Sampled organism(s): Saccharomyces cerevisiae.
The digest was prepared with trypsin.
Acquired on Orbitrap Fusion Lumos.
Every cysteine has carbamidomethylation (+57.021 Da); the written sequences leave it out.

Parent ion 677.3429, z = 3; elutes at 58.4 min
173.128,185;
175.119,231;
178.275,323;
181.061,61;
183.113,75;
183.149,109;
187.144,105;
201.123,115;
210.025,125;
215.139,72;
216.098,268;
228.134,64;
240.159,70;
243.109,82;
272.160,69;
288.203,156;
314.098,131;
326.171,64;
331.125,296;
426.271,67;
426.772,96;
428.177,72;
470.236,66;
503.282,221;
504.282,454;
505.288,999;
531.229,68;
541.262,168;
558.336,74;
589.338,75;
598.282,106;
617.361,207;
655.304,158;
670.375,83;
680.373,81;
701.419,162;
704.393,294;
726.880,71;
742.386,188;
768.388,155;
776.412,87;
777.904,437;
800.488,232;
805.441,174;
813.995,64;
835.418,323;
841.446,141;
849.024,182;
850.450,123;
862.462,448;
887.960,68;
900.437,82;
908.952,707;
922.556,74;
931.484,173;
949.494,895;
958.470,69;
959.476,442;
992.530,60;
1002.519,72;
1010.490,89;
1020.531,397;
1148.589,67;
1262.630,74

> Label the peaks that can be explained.
y1 175.119, y2 288.203, y4 504.282, y5 617.361, y6 704.393, y7 805.441, y8 862.462, y9 949.494, y10 1020.531, y11 1148.589, y12 1262.630, y17 2+ 850.450, b2 216.098, b3 331.125, b4 428.177, b5 541.262, b6 598.282, b7 655.304, b8 768.388, b10 1010.490, y9-H2O 931.484, y10-H2O 1002.519, y17-H2O 2+ 841.446, b3-NH3 314.098, int SL-CO 173.128, int SL-H2O 183.113, int SL 201.123, int LN 228.134, int NQ 243.109, int DPI 326.171

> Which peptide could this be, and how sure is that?
SQDPIGGLNQASGTSLSEIR 0.99

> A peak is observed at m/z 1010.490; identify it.
The ion b10 accounts for m/z 1010.490: the first 10 residues (SQDPIGGLNQ), charge 1+.